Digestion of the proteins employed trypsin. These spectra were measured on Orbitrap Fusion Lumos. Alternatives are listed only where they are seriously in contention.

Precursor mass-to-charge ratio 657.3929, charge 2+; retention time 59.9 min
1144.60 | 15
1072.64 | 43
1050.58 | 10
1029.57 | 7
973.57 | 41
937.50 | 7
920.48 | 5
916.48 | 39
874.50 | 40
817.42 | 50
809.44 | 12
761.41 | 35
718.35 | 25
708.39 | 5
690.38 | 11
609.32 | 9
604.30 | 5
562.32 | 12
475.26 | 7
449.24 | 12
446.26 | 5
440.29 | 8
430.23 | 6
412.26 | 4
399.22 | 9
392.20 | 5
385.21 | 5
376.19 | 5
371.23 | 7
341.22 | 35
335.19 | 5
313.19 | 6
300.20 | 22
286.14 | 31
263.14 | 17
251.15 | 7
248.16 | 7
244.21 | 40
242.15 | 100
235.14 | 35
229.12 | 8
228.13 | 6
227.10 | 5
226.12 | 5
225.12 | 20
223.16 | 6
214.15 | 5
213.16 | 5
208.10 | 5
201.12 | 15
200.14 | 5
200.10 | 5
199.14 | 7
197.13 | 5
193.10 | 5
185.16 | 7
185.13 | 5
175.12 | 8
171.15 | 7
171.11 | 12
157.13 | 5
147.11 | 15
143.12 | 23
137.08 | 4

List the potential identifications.
LQVVIAQLNSTK, 0.99

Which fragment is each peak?
b2	242.15
y10	1072.64
y9	973.57
y8	874.50
y7	761.41
b3	341.22
b2-NH3	225.12
y1	147.11
y5	562.32
y4	449.24
y6	690.38
b4	440.29
int VV-CO	171.15
int VI-CO	185.16
y2	248.16
int VV	199.14
int IAQ	313.19
int QV	228.13
y3	335.19
int IA-CO	157.13
int AQ	200.10
int VI	213.16
int IA	185.13
int QV-CO	200.14
a2	214.15
int VIAQ	412.26